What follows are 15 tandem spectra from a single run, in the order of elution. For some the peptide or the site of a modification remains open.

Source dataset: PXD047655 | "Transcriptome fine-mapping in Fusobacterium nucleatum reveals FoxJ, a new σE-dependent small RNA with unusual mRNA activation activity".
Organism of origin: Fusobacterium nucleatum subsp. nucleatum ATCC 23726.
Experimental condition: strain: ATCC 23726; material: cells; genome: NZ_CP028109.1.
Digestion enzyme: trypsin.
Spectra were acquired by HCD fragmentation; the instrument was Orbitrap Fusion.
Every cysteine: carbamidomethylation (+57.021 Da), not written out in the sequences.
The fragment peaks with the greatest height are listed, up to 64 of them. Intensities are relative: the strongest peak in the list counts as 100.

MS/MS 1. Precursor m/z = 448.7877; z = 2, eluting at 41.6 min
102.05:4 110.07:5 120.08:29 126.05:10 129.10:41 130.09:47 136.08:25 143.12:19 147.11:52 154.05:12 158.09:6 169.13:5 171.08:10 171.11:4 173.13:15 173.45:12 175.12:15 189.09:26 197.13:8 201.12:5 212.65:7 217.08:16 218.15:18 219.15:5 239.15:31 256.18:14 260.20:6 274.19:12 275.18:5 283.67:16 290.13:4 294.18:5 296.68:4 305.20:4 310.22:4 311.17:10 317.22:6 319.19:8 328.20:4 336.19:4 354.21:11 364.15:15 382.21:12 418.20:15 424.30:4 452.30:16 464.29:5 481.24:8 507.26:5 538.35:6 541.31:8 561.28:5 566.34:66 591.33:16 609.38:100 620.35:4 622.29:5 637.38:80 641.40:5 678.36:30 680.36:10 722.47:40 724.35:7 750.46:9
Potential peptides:
* VRPVNAIK [very likely, 95%]
Matched peaks: 129.10 y(1)-H2O | 130.09 y(1)-NH3 | 147.11 y(1) | 239.15 b(2)-NH3 | 256.18 b(2) | 260.20 y(2) | 283.67 b(5)^2+ | 311.17 int(PVN) | 319.19 b(6)^2+ | 382.21 int(PVNA) | 424.30 a(4) | 452.30 b(4) | 538.35 a(5) | 566.34 b(5) | 609.38 a(6) | 620.35 b(6)-NH3 | 637.38 b(6) | 641.40 y(6) | 722.47 a(7) | 750.46 b(7)

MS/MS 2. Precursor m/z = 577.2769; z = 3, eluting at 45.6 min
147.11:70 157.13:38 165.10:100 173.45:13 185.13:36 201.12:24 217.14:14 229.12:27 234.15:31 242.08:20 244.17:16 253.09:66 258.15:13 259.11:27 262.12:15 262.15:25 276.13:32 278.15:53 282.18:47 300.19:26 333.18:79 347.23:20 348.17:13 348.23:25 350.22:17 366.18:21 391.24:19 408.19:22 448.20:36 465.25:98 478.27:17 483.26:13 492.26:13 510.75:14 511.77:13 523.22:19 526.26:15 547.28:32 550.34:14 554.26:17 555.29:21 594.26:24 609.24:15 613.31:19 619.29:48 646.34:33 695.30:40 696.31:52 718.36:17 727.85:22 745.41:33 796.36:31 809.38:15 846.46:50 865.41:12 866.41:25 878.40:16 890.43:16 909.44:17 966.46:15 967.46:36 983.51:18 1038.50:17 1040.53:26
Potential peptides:
* FQGGN[+0.9840]NAGHTVVVDGEK [very likely, 85%]
* FQGGNN[+0.9840]AGHTVVVDGEK [long shot, 10%]
Matched peaks for the first candidate: 147.11 y(1) | 258.15 y(2)-H2O | 259.11 b(2)-NH3 | 276.13 b(2) | 282.18 int(TVV-H2O) | 300.19 int(TVV) | 333.18 y(3) | 448.20 y(4) | 483.26 y(9)-H2O^2+ | 492.26 y(9)^2+ | 511.77 y(10)-H2O^2+ | 547.28 y(5) | 613.31 y(12)^2+ | 646.34 y(6) | 745.41 y(7) | 846.46 y(8) | 865.41 precursor^2+ | 983.51 y(9) | 1040.53 y(10)

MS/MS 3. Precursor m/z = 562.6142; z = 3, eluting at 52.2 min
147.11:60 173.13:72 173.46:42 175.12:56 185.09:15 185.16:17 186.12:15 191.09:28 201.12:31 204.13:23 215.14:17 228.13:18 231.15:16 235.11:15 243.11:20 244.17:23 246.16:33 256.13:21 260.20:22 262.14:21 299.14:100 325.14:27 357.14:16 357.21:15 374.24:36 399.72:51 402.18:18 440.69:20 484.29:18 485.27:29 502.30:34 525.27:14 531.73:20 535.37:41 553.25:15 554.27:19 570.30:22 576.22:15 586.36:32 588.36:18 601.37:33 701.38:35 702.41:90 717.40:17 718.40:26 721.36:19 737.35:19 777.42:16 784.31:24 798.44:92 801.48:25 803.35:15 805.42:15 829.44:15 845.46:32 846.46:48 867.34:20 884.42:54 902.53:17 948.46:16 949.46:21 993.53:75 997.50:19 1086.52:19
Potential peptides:
* M[+15.9949]AGQHGN[+0.9840]ATVTVQNLK [likely, 80%]
* M[+15.9949]AGQ[+0.9840]HGNATVTVQNLK [long shot, 10%]
Matched peaks for the first candidate: 147.11 y(1) | 191.09 a(2) | 260.20 y(2) | 357.14 b(7)^2+ | 357.21 y(3)-NH3 | 374.24 y(3) | 484.29 y(4)-H2O | 485.27 y(4)-NH3 | 502.30 y(4) | 601.37 y(5) | 702.41 y(6) | 784.31 b(8) | 801.48 y(7) | 867.34 b(9)-H2O | 902.53 y(8)

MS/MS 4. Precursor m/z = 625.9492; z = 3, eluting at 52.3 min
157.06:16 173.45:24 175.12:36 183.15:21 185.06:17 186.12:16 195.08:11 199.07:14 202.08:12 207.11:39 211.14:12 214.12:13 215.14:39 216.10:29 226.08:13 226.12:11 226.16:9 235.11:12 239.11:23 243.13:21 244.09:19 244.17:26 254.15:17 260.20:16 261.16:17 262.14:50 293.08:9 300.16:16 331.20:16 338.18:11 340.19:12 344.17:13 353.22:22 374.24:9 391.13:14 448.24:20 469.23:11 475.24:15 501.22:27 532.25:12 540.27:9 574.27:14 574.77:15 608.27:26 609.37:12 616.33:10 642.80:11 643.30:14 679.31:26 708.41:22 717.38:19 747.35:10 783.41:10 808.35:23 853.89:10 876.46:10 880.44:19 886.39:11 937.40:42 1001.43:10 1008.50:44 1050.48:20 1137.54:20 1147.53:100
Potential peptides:
* NEM[+15.9949]VTHPLEEACSVDK with an M+1 precursor [near certain, 99%]
Matched peaks: 216.10 a(2) | 226.08 b(2)-H2O | 244.09 b(2) | 262.14 y(2) | 338.18 int(VTH) | 340.19 int(PLE) | 391.13 b(3) | 448.24 y(4) | 469.23 int(PLEE) | 540.27 int(PLEEA) | 574.27 y(10)^2+ | 574.77 y(10)^2+ isotope | 608.27 y(5) | 642.80 y(11)^2+ | 643.30 y(11)^2+ isotope | 679.31 y(6) | 808.35 y(7) | 937.40 y(8) | 1050.48 y(9) | 1147.53 y(10)

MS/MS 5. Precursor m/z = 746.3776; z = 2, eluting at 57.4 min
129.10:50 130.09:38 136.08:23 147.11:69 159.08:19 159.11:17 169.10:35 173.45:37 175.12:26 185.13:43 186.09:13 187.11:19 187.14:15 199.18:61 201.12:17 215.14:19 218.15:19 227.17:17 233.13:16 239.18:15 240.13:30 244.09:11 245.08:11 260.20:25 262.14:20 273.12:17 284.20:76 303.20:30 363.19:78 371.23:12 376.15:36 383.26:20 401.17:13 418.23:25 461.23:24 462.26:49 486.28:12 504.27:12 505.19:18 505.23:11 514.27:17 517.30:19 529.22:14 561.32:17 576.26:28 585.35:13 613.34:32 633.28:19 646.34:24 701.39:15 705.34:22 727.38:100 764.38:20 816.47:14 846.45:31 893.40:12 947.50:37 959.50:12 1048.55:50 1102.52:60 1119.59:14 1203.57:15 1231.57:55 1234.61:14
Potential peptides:
* SRGNVVNPYDEIK with an M+1 precursor [very likely, 90%]
Matched peaks: 129.10 y(1)-H2O | 130.09 y(1)-NH3 | 136.08 Y immonium | 147.11 y(1) | 260.20 y(2) | 371.23 y(3)-H2O | 376.15 int(PYD) | 504.27 y(4) | 505.19 int(PYDE) | 585.35 a(6) | 613.34 b(6) | 727.38 b(7) | 764.38 y(6) | 1102.52 b(10) | 1203.57 a(11) | 1231.57 b(11)

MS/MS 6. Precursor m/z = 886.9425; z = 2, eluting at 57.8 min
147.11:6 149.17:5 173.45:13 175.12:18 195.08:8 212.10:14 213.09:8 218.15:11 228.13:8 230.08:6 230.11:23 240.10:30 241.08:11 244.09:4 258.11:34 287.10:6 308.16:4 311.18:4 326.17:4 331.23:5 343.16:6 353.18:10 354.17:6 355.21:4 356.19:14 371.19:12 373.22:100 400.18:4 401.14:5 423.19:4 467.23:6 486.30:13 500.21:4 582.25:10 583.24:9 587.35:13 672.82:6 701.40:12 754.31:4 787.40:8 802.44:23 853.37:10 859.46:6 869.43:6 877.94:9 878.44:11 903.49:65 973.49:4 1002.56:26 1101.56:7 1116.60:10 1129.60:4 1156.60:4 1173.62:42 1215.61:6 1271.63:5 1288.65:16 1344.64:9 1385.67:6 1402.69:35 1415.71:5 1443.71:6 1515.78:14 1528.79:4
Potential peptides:
* QEINDGNVTTNTIPTR [near certain, 99%]
Matched peaks: 175.12 y(1) | 228.13 int(IN) | 230.08 int(ND) | 230.11 a(2) | 240.10 b(2)-H2O | 241.08 b(2)-NH3 | 258.11 b(2) | 287.10 int(NDG) | 343.16 int(IND) | 353.18 b(3)-H2O | 354.17 b(3)-NH3 | 355.21 y(3)-H2O | 356.19 y(3)-NH3 | 371.19 b(3) | 373.22 y(3) | 400.18 int(INDG) | 401.14 int(NDGN) | 467.23 b(4)-H2O | 486.30 y(4) | 582.25 b(5)-H2O | 583.24 b(5)-NH3 | 587.35 y(5) | 701.40 y(6) | 754.31 b(7)-NH3 | 802.44 y(7) | 853.37 b(8)-NH3 | 877.94 precursor-H2O^2+ | 878.44 precursor-H2O^2+ isotope | 903.49 y(8) | 1002.56 y(9) | 1116.60 y(10) | 1156.60 y(11)-NH3 | 1173.62 y(11) | 1271.63 y(12)-NH3 | 1288.65 y(12) | 1385.67 y(13)-NH3 | 1402.69 y(13) | 1515.78 y(14)

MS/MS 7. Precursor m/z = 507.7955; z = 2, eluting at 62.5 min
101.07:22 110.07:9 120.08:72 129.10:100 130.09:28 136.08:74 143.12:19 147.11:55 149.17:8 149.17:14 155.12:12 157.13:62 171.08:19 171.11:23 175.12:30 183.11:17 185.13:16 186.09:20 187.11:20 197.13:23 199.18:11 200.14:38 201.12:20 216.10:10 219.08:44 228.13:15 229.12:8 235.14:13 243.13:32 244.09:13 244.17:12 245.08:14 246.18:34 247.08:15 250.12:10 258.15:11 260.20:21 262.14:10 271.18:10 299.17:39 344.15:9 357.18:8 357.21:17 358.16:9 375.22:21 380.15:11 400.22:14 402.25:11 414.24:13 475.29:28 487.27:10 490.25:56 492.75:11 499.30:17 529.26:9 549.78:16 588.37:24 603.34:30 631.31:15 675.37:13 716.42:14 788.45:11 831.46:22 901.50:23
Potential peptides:
* IGQIIN[+0.9840]EVK [near certain, 99%]
Matched peaks: 101.07 Q immonium | 129.10 y(1)-H2O | 130.09 y(1)-NH3 | 143.12 a(2) | 147.11 y(1) | 171.11 b(2) | 246.18 y(2) | 271.18 a(3) | 299.17 b(3) | 344.15 int(N[+0.9840]EV) | 357.21 y(3)-H2O | 358.16 int(IN[+0.9840]E) | 375.22 y(3) | 490.25 y(4) | 603.34 y(5) | 716.42 y(6) | 901.50 y(8)

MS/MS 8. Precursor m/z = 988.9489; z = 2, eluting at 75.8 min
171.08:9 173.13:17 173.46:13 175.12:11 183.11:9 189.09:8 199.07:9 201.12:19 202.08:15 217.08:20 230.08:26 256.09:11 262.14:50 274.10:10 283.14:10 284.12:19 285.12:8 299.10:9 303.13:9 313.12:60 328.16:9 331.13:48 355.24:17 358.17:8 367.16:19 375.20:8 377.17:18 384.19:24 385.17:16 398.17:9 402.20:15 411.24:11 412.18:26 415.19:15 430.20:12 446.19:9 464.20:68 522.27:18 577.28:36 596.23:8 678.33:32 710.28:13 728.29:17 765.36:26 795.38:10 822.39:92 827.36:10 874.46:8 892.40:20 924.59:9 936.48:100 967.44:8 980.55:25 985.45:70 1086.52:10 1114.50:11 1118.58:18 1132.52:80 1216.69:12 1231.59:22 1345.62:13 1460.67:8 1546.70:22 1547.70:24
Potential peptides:
* GGDTVSNNVFYGSTLSDDK with an M+1 precursor [near certain, 98%]
Matched peaks: 171.08 int(ST-H2O) | 173.13 int(TV-CO) | 183.11 int(TV-H2O) | 189.09 int(ST) | 199.07 int(DT-H2O) | 201.12 int(TV) | 202.08 a(3) | 217.08 int(DT) | 230.08 b(3) | 256.09 int(GDT-H2O) | 262.14 y(2) | 274.10 int(GDT) | 303.13 a(4) | 313.12 b(4)-H2O | 328.16 int(NNV) | 331.13 b(4) | 377.17 y(3) | 402.20 a(5) | 412.18 b(5)-H2O | 415.19 int(VSNN) | 430.20 b(5) | 446.19 y(4)-H2O | 464.20 y(4) | 577.28 y(5) | 678.33 y(6) | 728.29 b(8)-NH3 | 765.36 y(7) | 822.39 y(8) | 827.36 b(9)-NH3 | 967.44 y(9)-H2O | 985.45 y(9) | 1114.50 y(10)-H2O | 1132.52 y(10) | 1231.59 y(11) | 1345.62 y(12) | 1546.70 y(14) | 1547.70 y(14) isotope

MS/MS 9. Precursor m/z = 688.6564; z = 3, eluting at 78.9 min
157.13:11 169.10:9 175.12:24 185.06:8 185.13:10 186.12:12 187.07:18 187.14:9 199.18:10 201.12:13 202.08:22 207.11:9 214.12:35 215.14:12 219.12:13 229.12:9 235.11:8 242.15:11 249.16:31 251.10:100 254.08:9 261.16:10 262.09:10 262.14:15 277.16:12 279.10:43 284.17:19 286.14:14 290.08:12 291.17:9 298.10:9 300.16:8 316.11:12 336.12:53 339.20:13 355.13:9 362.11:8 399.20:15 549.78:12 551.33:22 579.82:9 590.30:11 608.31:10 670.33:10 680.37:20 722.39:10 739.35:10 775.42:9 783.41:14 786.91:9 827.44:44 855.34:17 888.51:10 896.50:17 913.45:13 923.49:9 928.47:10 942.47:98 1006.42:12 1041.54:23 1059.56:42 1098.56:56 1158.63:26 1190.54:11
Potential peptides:
* SNCEEGEVVYIIRDHDK with an M+1 precursor [near certain, 99%]
Matched peaks: 185.06 b(2)-NH3 | 202.08 b(2) | 262.14 y(2) | 362.11 b(3) | 399.20 y(3) | 579.82 y(9)^2+ | 670.33 y(5) | 722.39 y(12)^2+ | 783.41 y(6) | 786.91 y(13)^2+ | 896.50 y(7) | 1041.54 y(8)-H2O | 1059.56 y(8) | 1158.63 y(9)

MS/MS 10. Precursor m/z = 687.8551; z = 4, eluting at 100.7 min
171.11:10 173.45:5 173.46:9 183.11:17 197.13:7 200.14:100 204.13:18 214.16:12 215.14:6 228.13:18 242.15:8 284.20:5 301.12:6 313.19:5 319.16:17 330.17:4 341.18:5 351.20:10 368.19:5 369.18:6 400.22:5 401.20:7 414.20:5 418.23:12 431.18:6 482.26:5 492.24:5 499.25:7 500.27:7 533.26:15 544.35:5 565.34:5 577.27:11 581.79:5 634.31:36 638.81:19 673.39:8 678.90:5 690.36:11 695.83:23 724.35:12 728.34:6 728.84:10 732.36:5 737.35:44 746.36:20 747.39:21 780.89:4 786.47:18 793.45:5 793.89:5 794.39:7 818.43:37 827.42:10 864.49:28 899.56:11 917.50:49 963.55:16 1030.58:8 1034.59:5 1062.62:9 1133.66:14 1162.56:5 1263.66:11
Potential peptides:
* NIPN[+0.9840]GVAHIHSTFNNTIVAITDVDGK [toss-up, 55%]
* NIPNGVAHIHSTFN[+0.9840]NTIVAITDVDGK [long shot, 10%]
* NIPNGVAHIHSTFNN[+0.9840]TIVAITDVDGK [long shot, 10%]
Matched peaks for the first candidate: 171.11 int(VA) | 197.13 int(TI-H2O) | 200.14 a(2) | 204.13 y(2) | 215.14 int(TI) | 228.13 b(2) | 284.20 int(IVA) | 319.16 y(3) | 330.17 int(ITD) | 369.18 int(PN[+0.9840]GV) | 400.22 y(4)-H2O | 401.20 y(4)-NH3 | 418.23 y(4) | 431.18 int(TDVD) | 533.26 y(5) | 577.27 int(PN[+0.9840]GVAH) | 634.31 y(6) | 747.39 y(7) | 818.43 y(8) | 1030.58 y(10)

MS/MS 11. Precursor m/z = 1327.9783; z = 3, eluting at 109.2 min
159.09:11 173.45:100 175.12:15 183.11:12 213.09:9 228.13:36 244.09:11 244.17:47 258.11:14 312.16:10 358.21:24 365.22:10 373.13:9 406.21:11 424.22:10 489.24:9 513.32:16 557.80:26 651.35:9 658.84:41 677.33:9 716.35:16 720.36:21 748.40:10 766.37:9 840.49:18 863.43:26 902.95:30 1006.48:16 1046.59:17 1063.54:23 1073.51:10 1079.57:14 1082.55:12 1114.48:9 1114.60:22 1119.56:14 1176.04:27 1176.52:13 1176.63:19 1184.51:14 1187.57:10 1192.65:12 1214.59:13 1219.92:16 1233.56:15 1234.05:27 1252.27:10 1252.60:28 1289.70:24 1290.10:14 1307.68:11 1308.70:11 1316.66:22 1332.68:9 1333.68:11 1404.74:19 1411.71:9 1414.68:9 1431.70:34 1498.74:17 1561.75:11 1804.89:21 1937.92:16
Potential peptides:
* LNPPPNTQLDSLILNGAECEPYLN[+0.9840]SDNRLMLENPK with an M+1 precursor [toss-up, 60%]
Matched peaks: 228.13 b(2) | 244.17 y(2) | 258.11 int(GAE) | 358.21 y(3) | 406.21 int(NPPP) | 557.80 y(9)^2+ | 651.35 int(PPNTQL) | 658.84 y(11)^2+ | 716.35 y(12)^2+ | 902.95 y(15)^2+ | 1114.60 y(9) | 1176.04 y(20)^2+ | 1316.66 y(11) | 1414.68 y(12)-NH3 | 1431.70 y(12) | 1804.89 y(15)

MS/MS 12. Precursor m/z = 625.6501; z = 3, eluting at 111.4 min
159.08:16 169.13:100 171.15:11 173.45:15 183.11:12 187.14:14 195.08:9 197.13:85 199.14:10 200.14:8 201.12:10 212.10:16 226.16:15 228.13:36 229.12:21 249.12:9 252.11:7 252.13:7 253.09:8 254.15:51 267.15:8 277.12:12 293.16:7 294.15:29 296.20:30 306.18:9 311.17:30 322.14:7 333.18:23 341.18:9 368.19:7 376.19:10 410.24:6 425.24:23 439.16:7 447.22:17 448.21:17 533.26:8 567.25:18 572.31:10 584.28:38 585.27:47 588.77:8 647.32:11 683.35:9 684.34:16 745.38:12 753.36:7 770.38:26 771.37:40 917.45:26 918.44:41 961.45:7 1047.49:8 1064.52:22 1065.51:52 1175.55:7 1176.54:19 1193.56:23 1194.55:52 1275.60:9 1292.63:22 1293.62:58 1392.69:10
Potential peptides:
* GTINPVVEFFSVHN[+0.9840]GEK [very likely, 95%]
Matched peaks: 159.08 b(2) | 169.13 int(PV-CO) | 171.15 int(VV-CO) | 197.13 int(PV) | 199.14 int(VV) | 200.14 int(IN-CO) | 201.12 int(VE-CO) | 212.10 int(NP) | 228.13 int(IN) | 229.12 int(VE) | 249.12 int(EF-CO) | 253.09 int(HN[+0.9840]) | 254.15 b(3)-H2O | 277.12 int(EF) | 296.20 int(PVV) | 311.17 int(NPV) | 333.18 y(3) | 368.19 b(4)-H2O | 376.19 int(VEF) | 410.24 int(NPVV) | 425.24 int(PVVE) | 439.16 int(HN[+0.9840]GE) | 448.21 y(4) | 533.26 y(9)^2+ | 567.25 y(5)-H2O | 572.31 int(PVVEF) | 585.27 y(5) | 588.77 y(10)-H2O^2+ | 647.32 y(11)^2+ | 684.34 y(6) | 745.38 y(13)^2+ | 753.36 y(7)-H2O | 771.37 y(7) | 918.44 y(8) | 1065.51 y(9) | 1176.54 y(10)-H2O | 1194.55 y(10) | 1275.60 y(11)-H2O | 1293.62 y(11) | 1392.69 y(12)

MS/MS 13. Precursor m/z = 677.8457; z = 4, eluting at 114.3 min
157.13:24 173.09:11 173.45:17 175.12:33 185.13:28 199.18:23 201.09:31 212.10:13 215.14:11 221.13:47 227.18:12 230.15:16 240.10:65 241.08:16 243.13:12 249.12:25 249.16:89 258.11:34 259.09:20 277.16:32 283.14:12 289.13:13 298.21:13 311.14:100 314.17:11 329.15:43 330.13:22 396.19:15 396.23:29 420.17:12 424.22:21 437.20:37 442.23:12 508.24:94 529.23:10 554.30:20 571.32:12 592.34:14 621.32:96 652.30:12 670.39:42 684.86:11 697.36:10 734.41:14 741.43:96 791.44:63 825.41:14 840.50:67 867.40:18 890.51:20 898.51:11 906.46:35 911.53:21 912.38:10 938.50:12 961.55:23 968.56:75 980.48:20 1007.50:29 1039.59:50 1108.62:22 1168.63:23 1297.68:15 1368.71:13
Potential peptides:
* YLEETKPGKN[+0.9840]GEIQLTDGILAMMR [likely, 80%]
* YLEETKPGKNGEIQ[+0.9840]LTDGILAMMR [long shot, 5%]
Matched peaks for the first candidate: 175.12 y(1) | 249.16 a(2) | 277.16 b(2) | 289.13 y(2)-NH3 | 298.21 int(ILA) | 420.17 y(3)-NH3 | 437.20 y(3) | 508.24 y(4) | 621.32 y(5) | 734.41 y(6) | 791.44 y(7) | 906.46 y(8) | 1007.50 y(9)

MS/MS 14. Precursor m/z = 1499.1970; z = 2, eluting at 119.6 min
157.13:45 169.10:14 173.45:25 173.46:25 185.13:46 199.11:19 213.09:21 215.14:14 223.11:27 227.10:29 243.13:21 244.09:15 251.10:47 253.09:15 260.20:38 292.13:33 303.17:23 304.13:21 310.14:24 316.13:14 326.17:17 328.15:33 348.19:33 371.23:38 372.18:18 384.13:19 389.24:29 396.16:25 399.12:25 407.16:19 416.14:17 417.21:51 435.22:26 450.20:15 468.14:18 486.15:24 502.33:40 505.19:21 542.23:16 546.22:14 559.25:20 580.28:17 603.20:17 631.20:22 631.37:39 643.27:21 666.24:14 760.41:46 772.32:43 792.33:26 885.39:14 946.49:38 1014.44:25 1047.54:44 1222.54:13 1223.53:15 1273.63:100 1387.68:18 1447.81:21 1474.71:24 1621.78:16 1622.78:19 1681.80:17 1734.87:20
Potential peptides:
* AIYSYQNGDSYIFSNPETWEEIELK with an M+1 precursor [likely, 80%]
* AIYSYQN[+0.9840]GDSYIFSNPETWEEIELK [long shot, 20%]
Matched peaks for the first candidate: 157.13 a(2) | 185.13 b(2) | 199.11 int(PE-CO) | 215.14 int(EI-CO) | 223.11 int(YS-CO) | 227.10 int(PE) | 243.13 int(EI) | 251.10 int(YS) | 260.20 y(2) | 292.13 int(YQ) | 310.14 int(PET-H2O) | 316.13 int(WE) | 328.15 int(PET) | 348.19 b(3) | 371.23 y(3)-H2O | 372.18 int(EEI) | 389.24 y(3) | 417.21 b(4)-H2O | 435.22 b(4) | 502.33 y(4) | 542.23 int(YSYQ) | 546.22 int(ETWE) | 580.28 b(5)-H2O | 631.37 y(5) | 643.27 int(PETWE) | 760.41 y(6) | 772.32 int(PETWEE) | 946.49 y(7) | 1047.54 y(8) | 1273.63 y(10) | 1387.68 y(11) | 1474.71 y(12) | 1621.78 y(13) | 1622.78 y(13) isotope | 1734.87 y(14)

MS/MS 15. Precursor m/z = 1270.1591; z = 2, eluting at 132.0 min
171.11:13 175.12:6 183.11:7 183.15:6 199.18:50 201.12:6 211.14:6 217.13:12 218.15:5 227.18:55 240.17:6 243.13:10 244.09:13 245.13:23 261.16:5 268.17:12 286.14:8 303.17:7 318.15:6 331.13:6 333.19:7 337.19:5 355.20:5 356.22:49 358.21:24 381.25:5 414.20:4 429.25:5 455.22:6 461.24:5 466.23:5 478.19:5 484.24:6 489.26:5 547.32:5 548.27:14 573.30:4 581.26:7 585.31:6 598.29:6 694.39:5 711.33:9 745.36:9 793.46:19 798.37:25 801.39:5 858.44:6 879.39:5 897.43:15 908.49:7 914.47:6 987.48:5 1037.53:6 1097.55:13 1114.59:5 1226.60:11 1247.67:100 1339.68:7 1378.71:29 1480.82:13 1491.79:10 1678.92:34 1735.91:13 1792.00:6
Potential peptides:
* LIEVPGISENFIESIVSYSNEAK with an M+1 precursor [very likely, 95%]
Matched peaks: 199.18 a(2) | 201.12 y(2)-NH3 | 218.15 y(2) | 227.18 b(2) | 268.17 int(PGI) | 331.13 int(SEN) | 355.20 int(PGIS) | 356.22 b(3) | 461.24 y(4) | 478.19 int(SENF) | 484.24 int(PGISE) | 548.27 y(5) | 598.29 int(PGISEN) | 711.33 y(6) | 798.37 y(7) | 897.43 y(8) | 1097.55 y(10) | 1226.60 y(11) | 1339.68 y(12)